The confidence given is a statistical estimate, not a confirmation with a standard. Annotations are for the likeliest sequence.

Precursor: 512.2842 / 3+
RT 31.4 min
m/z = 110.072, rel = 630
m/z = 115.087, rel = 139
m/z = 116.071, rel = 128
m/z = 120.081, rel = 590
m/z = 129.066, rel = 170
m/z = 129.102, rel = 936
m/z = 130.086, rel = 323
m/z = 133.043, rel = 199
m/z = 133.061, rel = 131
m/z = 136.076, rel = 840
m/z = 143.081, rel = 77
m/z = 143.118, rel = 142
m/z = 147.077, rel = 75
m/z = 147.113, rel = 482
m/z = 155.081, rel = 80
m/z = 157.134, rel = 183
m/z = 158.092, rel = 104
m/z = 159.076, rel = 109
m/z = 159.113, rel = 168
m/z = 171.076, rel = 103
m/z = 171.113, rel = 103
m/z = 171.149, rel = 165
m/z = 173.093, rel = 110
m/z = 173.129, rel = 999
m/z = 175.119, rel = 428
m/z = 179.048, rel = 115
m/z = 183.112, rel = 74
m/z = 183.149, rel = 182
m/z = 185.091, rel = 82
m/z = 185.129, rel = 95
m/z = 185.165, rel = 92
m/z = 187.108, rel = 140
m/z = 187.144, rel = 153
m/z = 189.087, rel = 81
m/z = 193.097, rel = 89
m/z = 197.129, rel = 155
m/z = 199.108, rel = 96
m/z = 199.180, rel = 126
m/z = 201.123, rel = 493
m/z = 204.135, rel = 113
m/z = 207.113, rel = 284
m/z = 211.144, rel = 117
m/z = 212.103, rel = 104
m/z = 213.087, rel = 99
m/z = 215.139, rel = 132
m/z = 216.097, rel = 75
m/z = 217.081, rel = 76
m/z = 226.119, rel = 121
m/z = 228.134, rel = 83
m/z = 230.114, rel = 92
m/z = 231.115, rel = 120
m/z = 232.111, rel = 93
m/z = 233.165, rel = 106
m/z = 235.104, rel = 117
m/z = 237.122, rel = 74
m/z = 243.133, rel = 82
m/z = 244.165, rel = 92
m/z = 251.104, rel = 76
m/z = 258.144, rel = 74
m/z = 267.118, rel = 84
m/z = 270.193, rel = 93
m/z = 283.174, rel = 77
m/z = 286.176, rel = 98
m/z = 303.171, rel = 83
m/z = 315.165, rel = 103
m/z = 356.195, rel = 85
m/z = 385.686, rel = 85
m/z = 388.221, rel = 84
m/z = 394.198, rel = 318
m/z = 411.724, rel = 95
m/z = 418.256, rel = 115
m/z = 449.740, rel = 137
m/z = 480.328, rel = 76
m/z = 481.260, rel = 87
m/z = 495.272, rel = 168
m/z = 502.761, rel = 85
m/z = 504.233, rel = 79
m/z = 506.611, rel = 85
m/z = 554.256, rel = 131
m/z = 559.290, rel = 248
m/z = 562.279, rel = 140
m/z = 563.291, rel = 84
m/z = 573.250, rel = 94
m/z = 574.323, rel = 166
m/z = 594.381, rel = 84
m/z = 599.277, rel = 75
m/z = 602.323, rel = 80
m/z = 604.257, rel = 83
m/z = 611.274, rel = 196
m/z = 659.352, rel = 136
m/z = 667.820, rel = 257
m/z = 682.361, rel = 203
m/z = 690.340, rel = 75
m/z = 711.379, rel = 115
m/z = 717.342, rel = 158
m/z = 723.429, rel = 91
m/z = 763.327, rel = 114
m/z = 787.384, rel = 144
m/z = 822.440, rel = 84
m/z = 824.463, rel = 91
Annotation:
m/z 147.11: y1
m/z 574.32: y5
m/z 711.38: y6
m/z 356.20: y6²⁺
m/z 270.19: b2
m/z 480.33: b4
m/z 594.38: b5
m/z 824.46: b7
m/z 481.26: b8²⁺
m/z 602.32: b10²⁺
m/z 659.35: b11²⁺
m/z 129.10: y1-H2O
m/z 130.09: y1-NH3
m/z 201.12: y2-NH3
m/z 315.17: y3-NH3
m/z 175.12: b3-H2O²⁺
m/z 506.61: parent-NH3³⁺
m/z 110.07: H immonium
Peptide: RLPINETHLENAK, probability 99%
Formula: C66H111N21O21
Calculated monoisotopic mass: 1533.8263 Da
Precursor error: +2.9 ppm
Intensity explained: 27%
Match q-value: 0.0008
Protein's organism: Giardia intestinalis
Observed mass: 1533.831 Da
Stretches of unproven order: R1-L2, P3-I4, E6-T7, L9-E10

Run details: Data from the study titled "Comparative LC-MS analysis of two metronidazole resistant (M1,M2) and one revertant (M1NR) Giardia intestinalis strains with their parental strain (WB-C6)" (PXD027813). The biological material was derived from Giardia lamblia ATCC 50803. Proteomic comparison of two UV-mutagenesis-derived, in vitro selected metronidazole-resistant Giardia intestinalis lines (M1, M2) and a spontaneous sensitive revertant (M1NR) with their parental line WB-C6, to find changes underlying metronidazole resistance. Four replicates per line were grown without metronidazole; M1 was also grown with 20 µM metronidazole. Trophozoites grown to 80% confluence in TYI-S-33, PBS-washed pellets lysed in octyl glucopyranoside/6 M urea, reduced, alkylated, on-filter trypsin digest; label-free 150 min C18 reversed-phase gradient on Q Exactive Plus Orbitrap. Recorded for this sample: material: trophozoite cells; medium: TYI-S-33; strain: WB-C6; genotype: parental, metronidazole sensitive. Digestion protease: trypsin. MS2 spectra: HCD, acquired on Q Exactive Plus.